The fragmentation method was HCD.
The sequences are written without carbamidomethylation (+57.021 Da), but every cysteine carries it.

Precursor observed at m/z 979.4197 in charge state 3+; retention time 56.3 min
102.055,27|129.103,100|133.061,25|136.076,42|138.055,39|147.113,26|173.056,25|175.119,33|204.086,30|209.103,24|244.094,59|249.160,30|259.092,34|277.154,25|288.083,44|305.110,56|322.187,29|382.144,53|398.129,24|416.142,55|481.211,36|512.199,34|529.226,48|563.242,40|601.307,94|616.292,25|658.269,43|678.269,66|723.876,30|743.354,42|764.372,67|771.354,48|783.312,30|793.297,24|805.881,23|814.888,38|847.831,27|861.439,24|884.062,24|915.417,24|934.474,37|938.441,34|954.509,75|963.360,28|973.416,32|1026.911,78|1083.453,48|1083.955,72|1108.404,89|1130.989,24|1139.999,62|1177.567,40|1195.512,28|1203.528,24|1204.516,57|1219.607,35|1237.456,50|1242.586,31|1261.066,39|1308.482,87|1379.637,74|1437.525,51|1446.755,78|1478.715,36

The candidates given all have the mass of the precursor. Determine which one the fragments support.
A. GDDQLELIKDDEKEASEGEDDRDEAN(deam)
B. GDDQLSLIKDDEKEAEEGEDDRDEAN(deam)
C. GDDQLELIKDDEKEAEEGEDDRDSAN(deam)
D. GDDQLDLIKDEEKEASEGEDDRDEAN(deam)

The answer is GDDQLELIKDDEKEAEEGEDDRDSAN(deam), option C. b and y ions matched: 18 for A, 6 for B, 22 for C and 13 for D.

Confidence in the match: 0.99
Fragment matches: 102.055 [immonium E], 173.056 [b2], 244.094 [internal DQ], 259.092 [internal EE], 288.083 [b3], 398.129 [b4-18], 416.142 [b4], 512.199 [b5-17], 529.226 [b5], 563.242 [y5], 658.269 [b6], 678.269 [y6], 743.354 [a7], 771.354 [b7], 783.312 [y14(2+)], 793.297 [y7], 805.881 [b14-18(2+)], 814.888 [b14(2+)], 847.831 [y15(2+)], 973.416 [p-18(3+)], 1026.911 [y18(2+)], 1083.453 [y19(2+)], 1083.955 [y19(2+) 13C], 1108.404 [y10], 1130.989 [y20-18(2+)], 1139.999 [y20(2+)], 1195.512 [y21-18(2+)], 1204.516 [y21(2+)], 1237.456 [y11], 1242.586 [b11], 1261.066 [y22(2+)], 1308.482 [y12], 1437.525 [y13]